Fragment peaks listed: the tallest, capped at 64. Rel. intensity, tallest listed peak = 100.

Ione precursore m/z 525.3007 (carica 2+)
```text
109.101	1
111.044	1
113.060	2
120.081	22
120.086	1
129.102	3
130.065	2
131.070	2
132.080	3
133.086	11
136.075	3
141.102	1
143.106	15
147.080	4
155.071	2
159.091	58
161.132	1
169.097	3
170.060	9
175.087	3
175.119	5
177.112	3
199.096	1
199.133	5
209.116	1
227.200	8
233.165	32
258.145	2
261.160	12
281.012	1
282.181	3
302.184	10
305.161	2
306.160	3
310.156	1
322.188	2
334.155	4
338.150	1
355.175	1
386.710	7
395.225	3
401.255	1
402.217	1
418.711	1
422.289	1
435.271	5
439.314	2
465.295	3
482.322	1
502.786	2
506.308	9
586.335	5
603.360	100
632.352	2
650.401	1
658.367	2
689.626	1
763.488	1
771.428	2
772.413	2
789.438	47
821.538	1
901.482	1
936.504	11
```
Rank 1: IFWPALFR, probability 99%
Formula: C55H76N12O9
Calculated mass: 1048.5858 Da
Precursor error: +1.0 ppm
Share of listed intensity explained: 76%
Bonds covered: 7 of 7
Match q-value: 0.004
From protein: LD38689p (TTLL12, Q7JVG6)
Residues: 26-33
Precursor neutral mass: 1048.587 Da
Peptide ends: one end was not made by the enzyme
Order taken from the database: none
Ions assigned: y5 (603.36) | immonium W (159.09) | y6 (789.44) | a2 (233.17) | immonium F (120.08) | b2 (261.16) | y7 (936.50) | y5^2+ (302.18) | y4 (506.31) | y6-NH3^2+ (386.71) | y1 (175.12) | y3 (435.27) | y5-NH3 (586.34) | int. FW (334.16) | int. PA (169.10) | int. FW-CO (306.16) | int. PAL (282.18) | y6^2+ (395.23) | y2-NH3 (305.16) | y6-NH3 (772.41) | y2 (322.19) | int. PA-CO (141.10) | int. WPA (355.18)

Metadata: The sample was obtained from Drosophila melanogaster. The sample: material: ovary; extract: streptavidin-enriched biotinylated peptides. Digestion of the proteins employed trypsin. MS/MS on Orbitrap Eclipse, fragmentation by HCD.